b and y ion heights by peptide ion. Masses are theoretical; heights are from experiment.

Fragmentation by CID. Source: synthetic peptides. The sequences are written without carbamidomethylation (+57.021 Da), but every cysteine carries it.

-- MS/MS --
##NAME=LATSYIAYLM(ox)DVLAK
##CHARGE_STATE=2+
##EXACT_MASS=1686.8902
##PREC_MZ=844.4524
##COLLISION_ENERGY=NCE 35
ProductMz;norm. int.;annotation
286.176;1;b3
331.234;14;y3
403.228;1;y7(2+)
430.302;8;y4
520.278;4;y9(2+)
536.271;14;b5
545.329;15;y5
576.820;4;y10(2+)
649.356;19;b6
658.352;6;y11(2+)
692.365;47;y6
701.868;5;y12(2+)
720.393;21;b7
752.392;16;y13(2+)
787.910;11;y14(2+)
805.449;62;y7
883.456;16;b8
968.512;87;y8
996.540;21;b9
1039.549;100;y9
1143.575;11;b10
1152.633;62;y10
1258.602;9;b11
1315.697;13;y11
1357.671;28;b12
1402.729;6;y12
1470.755;25;b13
1503.776;2;y13
1541.792;14;b14

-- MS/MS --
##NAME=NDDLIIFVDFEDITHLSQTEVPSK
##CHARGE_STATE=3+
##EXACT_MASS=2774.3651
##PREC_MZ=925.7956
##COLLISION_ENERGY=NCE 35
ProductMz;norm. int.;annotation
331.198;3;y3
345.104;4;b3
430.266;3;y4
458.188;7;b4
571.272;9;b5
684.356;5;b6
727.878;2;y13(2+)
831.425;2;b7
865.933;2;y15(2+)
875.447;1;y8
972.981;8;y17(2+)
988.531;1;y9
994.486;1;b17(2+)
1046.515;24;y18(2+)
1103.057;100;y19(2+)
1159.599;43;y20(2+)
1173.560;3;b20(2+)
1216.141;9;y21(2+)
1223.095;10;b21(2+)
1273.655;13;y22(2+)

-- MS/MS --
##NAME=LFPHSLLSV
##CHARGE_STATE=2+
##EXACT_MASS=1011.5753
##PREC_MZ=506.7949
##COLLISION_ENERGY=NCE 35
ProductMz;norm. int.;annotation
205.118;23;y2
261.160;32;b2
318.202;6;y3
348.197;3;b6(2+)
358.213;2;b3
376.719;9;y7(2+)
404.739;3;b7(2+)
431.286;3;y4
448.255;33;b8(2+)
450.253;10;y8(2+)
495.271;6;b4
518.318;2;y5
655.377;1;y6
695.388;8;b6
752.430;100;y7
808.472;41;b7
895.504;16;b8
899.499;1;y8

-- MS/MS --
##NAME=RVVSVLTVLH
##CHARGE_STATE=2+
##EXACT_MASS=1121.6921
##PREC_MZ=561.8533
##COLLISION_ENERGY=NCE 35
ProductMz;norm. int.;annotation
269.161;16;y2
355.245;3;b3
368.229;3;y3
378.242;3;b7(2+)
427.777;2;b8(2+)
442.277;1;b4
469.277;5;y4
484.319;3;b9(2+)
541.346;6;b5
582.361;3;y5
654.430;8;b6
755.477;13;b7
768.461;1;y7
854.546;44;b8
966.598;2;y9
967.630;100;b9

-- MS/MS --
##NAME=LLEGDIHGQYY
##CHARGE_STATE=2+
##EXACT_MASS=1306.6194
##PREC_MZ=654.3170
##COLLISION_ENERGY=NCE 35
ProductMz;norm. int.;annotation
227.175;26;b2
345.145;40;y2
356.218;11;b3
413.239;3;b4
448.201;1;y7(2+)
473.203;6;y3
482.248;6;b9(2+)
528.266;10;b5
530.225;5;y4
541.233;27;y9(2+)
563.780;100;b10(2+)
597.775;18;y10(2+)
641.350;9;b6
667.283;13;y5
778.409;13;b7
780.367;19;y6
835.431;3;b8
895.394;5;y7
952.416;54;y8
963.489;67;b9
1081.458;99;y9
1126.553;25;b10
1194.543;1;y10

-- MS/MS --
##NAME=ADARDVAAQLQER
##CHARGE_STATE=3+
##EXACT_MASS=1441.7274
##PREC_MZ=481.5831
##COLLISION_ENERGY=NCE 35
ProductMz;norm. int.;annotation
175.119;6;y1
187.071;7;b2
207.608;2;b4(2+)
216.614;2;y3(2+)
258.108;2;b3
265.122;2;b5(2+)
273.156;13;y4(2+)
304.162;21;y2
314.656;6;b6(2+)
337.185;16;y5(2+)
350.175;27;b7(2+)
372.704;26;y6(2+)
385.693;45;b8(2+)
408.222;8;y7(2+)
414.210;10;b4
432.220;99;y3
449.723;99;b9(2+)
457.756;4;y8(2+)
506.265;48;b10(2+)
515.270;2;y9(2+)
529.237;2;b5
545.304;100;y4
570.294;17;b11(2+)
593.320;2;y10(2+)
628.305;29;b6
634.815;11;b12(2+)
673.363;44;y5
686.352;3;y12(2+)
699.342;46;b7
744.400;15;y6
770.379;22;b8
815.437;3;y7
898.438;16;b9
1011.522;1;b10

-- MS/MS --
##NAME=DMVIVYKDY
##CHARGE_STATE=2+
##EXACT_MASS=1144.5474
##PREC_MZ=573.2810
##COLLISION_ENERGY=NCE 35
ProductMz;norm. int.;annotation
182.081;21;y1
247.075;40;b2
297.108;35;y2
346.143;60;b3
425.203;17;y3
450.247;12;y7(2+)
459.227;71;b4
482.744;5;b8(2+)
515.768;3;y8(2+)
558.296;48;b5
588.266;51;y4
687.335;76;y5
721.359;23;b6
800.419;100;y6
849.454;36;b7
899.487;20;y7
964.481;34;b8

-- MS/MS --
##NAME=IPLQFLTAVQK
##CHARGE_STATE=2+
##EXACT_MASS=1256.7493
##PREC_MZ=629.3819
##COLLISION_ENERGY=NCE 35
ProductMz;norm. int.;annotation
211.144;7;b2
275.171;4;y2
324.228;3;b3
374.240;5;y3
445.277;10;y4
452.287;7;b4
467.771;2;y8(2+)
524.313;3;y9(2+)
546.325;17;y5
572.840;100;y10(2+)
599.355;10;b5
659.409;19;y6
712.439;4;b6
806.477;47;y7
813.487;2;b7
884.524;7;b8
934.536;30;y8
983.592;6;b9
1047.620;24;y9
1111.651;6;b10
1144.672;8;y10

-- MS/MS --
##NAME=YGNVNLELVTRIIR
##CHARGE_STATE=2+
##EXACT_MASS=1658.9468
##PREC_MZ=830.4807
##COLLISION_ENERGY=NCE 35
ProductMz;norm. int.;annotation
288.203;7;y2
335.135;22;b3
401.287;14;y3
434.203;10;b4
435.798;12;y7(2+)
500.319;6;y8(2+)
548.246;10;b5
557.388;22;y4
613.883;20;y10(2+)
630.341;14;b11(2+)
658.436;18;y5
661.330;15;b6
663.417;28;y11(2+)
686.883;15;b12(2+)
720.438;28;y12(2+)
743.425;6;b13(2+)
748.949;18;y13(2+)
757.504;21;y6
790.373;24;b7
870.588;63;y7
903.457;9;b8
999.631;18;y8
1002.525;7;b9
1112.715;9;y9
1226.758;15;y10
1259.674;16;b11
1325.826;1;y11
1372.758;17;b12
1485.842;100;b13
1496.891;1;y13

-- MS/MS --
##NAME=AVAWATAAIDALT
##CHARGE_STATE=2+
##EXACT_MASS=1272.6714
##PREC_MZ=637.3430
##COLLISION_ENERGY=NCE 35
ProductMz;norm. int.;annotation
233.150;8;y2
242.150;8;b3
419.214;18;y4
428.229;15;b4
499.266;25;b5
532.298;20;y5
600.314;100;b6
603.335;40;y6
671.351;15;b7
674.372;8;y7
742.388;20;b8
775.420;18;y8
846.457;23;y9
855.472;50;b9
970.499;12;b10
1032.536;12;y10
1041.536;27;b11
1103.573;5;y11
1154.620;23;b12